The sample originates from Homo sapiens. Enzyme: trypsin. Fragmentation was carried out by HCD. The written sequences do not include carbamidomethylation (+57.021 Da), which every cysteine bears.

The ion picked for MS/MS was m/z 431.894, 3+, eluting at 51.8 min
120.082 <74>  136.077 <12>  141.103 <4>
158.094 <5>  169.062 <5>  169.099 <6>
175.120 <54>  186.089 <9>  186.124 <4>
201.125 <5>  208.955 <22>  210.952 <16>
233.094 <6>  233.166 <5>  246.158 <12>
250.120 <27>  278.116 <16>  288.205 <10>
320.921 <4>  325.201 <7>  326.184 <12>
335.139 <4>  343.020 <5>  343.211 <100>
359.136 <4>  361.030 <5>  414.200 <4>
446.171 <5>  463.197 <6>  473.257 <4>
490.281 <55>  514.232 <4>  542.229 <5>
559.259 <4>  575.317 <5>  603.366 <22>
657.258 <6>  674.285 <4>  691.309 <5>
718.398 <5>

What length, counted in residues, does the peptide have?
Length: 11 residues.

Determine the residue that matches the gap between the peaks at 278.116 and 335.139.
The spacing comes out at 57.023. That corresponds to glycine (G), residue mass 57.021.

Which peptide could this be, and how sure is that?
* NYGQLDIFPAR [0.99]

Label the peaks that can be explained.
175.120 -> y1 | 246.158 -> y2 | 343.211 -> y3 | 490.281 -> y4 | 603.366 -> y5 | 718.398 -> y6 | 278.116 -> b2 | 335.139 -> b3 | 463.197 -> b4 | 691.309 -> b6 | 158.094 -> y1-NH3 | 325.201 -> y3-H2O | 326.184 -> y3-NH3 | 473.257 -> y4-NH3 | 446.171 -> b4-NH3 | 559.259 -> b5-NH3 | 674.285 -> b6-NH3 | 250.120 -> a2 | 141.103 -> PA-CO internal | 169.099 -> PA internal | 186.089 -> GQ internal | 414.200 -> GQLD internal | 120.082 -> immonium F | 136.077 -> immonium Y